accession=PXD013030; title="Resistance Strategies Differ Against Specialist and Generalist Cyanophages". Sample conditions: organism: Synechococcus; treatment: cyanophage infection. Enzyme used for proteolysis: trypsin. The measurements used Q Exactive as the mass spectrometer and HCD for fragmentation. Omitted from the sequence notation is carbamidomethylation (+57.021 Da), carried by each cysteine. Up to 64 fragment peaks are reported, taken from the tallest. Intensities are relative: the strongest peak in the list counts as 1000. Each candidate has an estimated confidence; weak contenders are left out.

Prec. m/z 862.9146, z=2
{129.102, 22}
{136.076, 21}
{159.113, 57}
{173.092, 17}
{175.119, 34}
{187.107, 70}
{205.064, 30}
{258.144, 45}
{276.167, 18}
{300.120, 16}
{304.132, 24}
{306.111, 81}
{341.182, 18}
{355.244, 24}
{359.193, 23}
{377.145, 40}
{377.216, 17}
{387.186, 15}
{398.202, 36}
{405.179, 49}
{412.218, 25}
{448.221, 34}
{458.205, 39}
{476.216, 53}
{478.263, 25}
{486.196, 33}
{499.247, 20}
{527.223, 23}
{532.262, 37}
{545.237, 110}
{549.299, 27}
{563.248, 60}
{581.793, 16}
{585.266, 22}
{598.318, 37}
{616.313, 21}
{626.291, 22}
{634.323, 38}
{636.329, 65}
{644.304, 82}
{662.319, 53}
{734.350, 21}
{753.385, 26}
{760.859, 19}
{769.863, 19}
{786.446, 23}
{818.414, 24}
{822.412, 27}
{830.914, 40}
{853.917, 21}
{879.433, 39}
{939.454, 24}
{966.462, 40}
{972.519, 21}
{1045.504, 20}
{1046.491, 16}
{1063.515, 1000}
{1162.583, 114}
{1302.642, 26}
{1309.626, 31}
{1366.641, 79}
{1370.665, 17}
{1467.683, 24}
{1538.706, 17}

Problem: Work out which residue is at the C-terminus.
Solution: Arginine, i.e. R.

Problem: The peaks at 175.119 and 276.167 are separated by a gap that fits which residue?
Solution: With a residue mass of 101.048, threonine (T) matches the gap of 101.048.

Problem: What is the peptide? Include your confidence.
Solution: SVATGM(ox)VPSGWSATTTR (99%)

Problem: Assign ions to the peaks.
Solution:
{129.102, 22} ?
{136.076, 21} ?
{159.113, 57} a2
{173.092, 17} int. AT
{175.119, 34} y1
{187.107, 70} b2
{205.064, 30} int. GM(ox)
{258.144, 45} b3
{276.167, 18} y2
{300.120, 16} ?
{304.132, 24} int. GM(ox)V
{306.111, 81} int. TGM(ox)
{341.182, 18} b4-H2O
{355.244, 24} ?
{359.193, 23} b4
{377.145, 40} ?
{377.216, 17} y3
{387.186, 15} ?
{398.202, 36} b5-H2O
{405.179, 49} int. TGM(ox)V
{412.218, 25} ?
{448.221, 34} ?
{458.205, 39} ?
{476.216, 53} ?
{478.263, 25} y4
{486.196, 33} ?
{499.247, 20} b6-CH4SO
{527.223, 23} ?
{532.262, 37} y10(2+)
{545.237, 110} b6-H2O
{549.299, 27} y5
{563.248, 60} b6
{581.793, 16} y11(2+)
{585.266, 22} ?
{598.318, 37} b7-CH4SO
{616.313, 21} ?
{626.291, 22} ?
{634.323, 38} a7
{636.329, 65} y6
{644.304, 82} b7-H2O
{662.319, 53} b7
{734.350, 21} y14(2+)
{753.385, 26} ?
{760.859, 19} y15-H2O(2+)
{769.863, 19} y15(2+)
{786.446, 23} ?
{818.414, 24} ?
{822.412, 27} y7
{830.914, 40} parent-CH4SO(2+)
{853.917, 21} parent-H2O(2+)
{879.433, 39} y8
{939.454, 24} ?
{966.462, 40} y9
{972.519, 21} ?
{1045.504, 20} y10-H2O
{1046.491, 16} y10-NH3
{1063.515, 1000} y10
{1162.583, 114} y11
{1302.642, 26} y13-CH4SO
{1309.626, 31} y12
{1366.641, 79} y13
{1370.665, 17} ?
{1467.683, 24} y14
{1538.706, 17} y15